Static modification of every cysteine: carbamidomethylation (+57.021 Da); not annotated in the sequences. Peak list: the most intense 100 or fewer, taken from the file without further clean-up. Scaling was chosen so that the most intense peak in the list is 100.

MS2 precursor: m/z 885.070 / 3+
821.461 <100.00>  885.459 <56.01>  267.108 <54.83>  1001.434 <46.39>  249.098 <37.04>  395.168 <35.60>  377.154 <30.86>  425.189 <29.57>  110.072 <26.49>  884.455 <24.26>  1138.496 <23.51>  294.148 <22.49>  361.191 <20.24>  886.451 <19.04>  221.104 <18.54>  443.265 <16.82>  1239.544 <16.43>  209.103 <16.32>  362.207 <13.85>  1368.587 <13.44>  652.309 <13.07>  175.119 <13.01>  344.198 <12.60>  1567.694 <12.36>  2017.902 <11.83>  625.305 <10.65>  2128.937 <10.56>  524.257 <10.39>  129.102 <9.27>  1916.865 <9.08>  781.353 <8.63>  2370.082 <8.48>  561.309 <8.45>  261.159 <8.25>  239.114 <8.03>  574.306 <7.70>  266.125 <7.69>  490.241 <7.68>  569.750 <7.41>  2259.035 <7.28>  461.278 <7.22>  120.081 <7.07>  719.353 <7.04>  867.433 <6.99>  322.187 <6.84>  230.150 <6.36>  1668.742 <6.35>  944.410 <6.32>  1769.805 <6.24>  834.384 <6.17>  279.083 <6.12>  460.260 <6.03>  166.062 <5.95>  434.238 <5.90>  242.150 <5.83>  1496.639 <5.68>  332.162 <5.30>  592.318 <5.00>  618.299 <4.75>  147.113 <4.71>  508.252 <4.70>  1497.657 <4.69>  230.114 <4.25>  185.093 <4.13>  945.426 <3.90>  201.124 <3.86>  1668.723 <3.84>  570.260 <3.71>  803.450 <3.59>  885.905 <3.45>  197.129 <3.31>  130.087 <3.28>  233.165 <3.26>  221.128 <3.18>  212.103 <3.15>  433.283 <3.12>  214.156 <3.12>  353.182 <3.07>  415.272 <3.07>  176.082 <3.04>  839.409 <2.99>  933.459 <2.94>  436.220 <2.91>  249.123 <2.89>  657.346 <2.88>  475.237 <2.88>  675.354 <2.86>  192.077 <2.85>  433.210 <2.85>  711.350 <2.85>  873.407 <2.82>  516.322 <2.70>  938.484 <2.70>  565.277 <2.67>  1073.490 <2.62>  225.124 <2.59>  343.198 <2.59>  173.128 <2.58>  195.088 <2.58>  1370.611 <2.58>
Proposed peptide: EHQLQTFTTAQETHGYESMGTTR, very high
PTMs: none
Bond coverage: 18 of 22
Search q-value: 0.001
Order taken from the database: E1-H2, F7-T8, G20-T22
Peak identities:
175.12 → y1
434.24 → y4
565.28 → y5
652.31 → y6
781.35 → y7
944.41 → y8
1001.43 → y9
1138.50 → y10
569.75 → y10++
1239.54 → y11
1368.59 → y12
1496.64 → y13
1567.69 → y14
1668.72 → y15
1916.87 → y17
2017.90 → y18
1073.49 → y19++
2259.04 → y20
267.11 → b2
395.17 → b3
508.25 → b4
2128.94 → y19-NH3
2370.08 → y21-NH3
249.10 → b2-H2O
377.15 → b3-H2O
490.24 → b4-H2O
618.30 → b5-H2O
719.35 → b6-H2O
239.11 → a2
195.09 → internal-HG
212.10 → internal-QT-H2O
214.16 → internal-QL-CO
221.13 → internal-TF-CO
230.11 → internal-QT
242.15 → internal-QL
249.12 → internal-TF
266.13 → internal-HQ
343.20 → internal-LQT
110.07 → imm H
120.08 → imm F

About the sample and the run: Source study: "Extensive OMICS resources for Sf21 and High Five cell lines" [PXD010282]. Species listed for the study: Spodoptera frugiperda and Trichoplusia ni. Recorded for this sample: strain: Sf21; material: cells; extract: tryptic peptides, high pH reversed-phase prefractionated; method: MaxQuant Andromeda peak list, HCD FTMS. The sample was digested using trypsin. The peak lists were processed by MaxQuant, which moves fragments of known charge to their 1+ m/z.